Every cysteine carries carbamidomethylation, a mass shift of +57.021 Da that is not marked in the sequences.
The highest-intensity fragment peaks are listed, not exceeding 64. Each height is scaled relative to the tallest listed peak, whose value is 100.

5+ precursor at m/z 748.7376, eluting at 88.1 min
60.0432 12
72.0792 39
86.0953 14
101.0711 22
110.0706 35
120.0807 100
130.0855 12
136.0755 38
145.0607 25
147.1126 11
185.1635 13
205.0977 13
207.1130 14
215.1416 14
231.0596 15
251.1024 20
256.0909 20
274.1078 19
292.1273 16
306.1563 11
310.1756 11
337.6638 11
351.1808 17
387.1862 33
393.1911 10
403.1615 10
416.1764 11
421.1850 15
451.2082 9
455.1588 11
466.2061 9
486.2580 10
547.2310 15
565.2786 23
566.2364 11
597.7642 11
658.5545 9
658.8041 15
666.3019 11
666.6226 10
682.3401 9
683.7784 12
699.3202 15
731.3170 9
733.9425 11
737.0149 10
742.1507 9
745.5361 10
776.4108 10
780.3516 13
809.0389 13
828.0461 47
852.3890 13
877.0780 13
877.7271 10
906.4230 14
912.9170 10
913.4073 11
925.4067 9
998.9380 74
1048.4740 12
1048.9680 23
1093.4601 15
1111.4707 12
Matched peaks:
* 147.11 = y1
* 310.18 = y2
* 682.34 = y6
* 780.35 = y13²⁺
* 912.92 = y16²⁺
* 998.94 = y18²⁺
* 666.30 = y18³⁺
* 1048.47 = y19²⁺
* 699.32 = y19³⁺
* 737.01 = y20³⁺
* 809.04 = y22³⁺
* 828.05 = y23³⁺
* 877.08 = y24³⁺
* 351.18 = b4
* 466.21 = b5
* 565.28 = b6
* 852.39 = b9
* 1111.47 = b12
* 130.09 = y1-NH3
* 1093.46 = b12-H2O
* 547.23 = b12-H2O²⁺
* 145.06 = internal GS
* 205.10 = internal FG
* 387.19 = internal DVTA
* 72.08 = imm V
* 86.10 = imm L/I
* 110.07 = imm H
* 120.08 = imm F
* 136.08 = imm Y
* 1048.97 = y19²⁺ iso1
Best candidate: GGVHDVTADDGSFGSELVGDAGHTFEHTFDSEGVYK (prob. 90%)
Modifications: none
Molecular formula: C162H231N43O60
Precursor error: +4.5 ppm
Explained intensity: 62%
Neutral mass: 3738.652 Da

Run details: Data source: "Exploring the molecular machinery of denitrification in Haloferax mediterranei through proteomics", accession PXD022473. Derived from Haloferax mediterranei ATCC 33500. Sample details: strain: R-4 (ATCC 33500); material: membrane fraction (detergent micelles); genotype: wild type; treatment: anaerobic with 50 mM nitrate (denitrifying); time: 6 days anaerobic incubation; medium: 20% salt water with 0.5% yeast extract; extract: Triton X-100 solubilised membrane proteins; method: reversed-phase peptide LC, positive ESI QTOF, Auto MS/MS. Cleavage enzyme: trypsin. Fragmentation method: CID.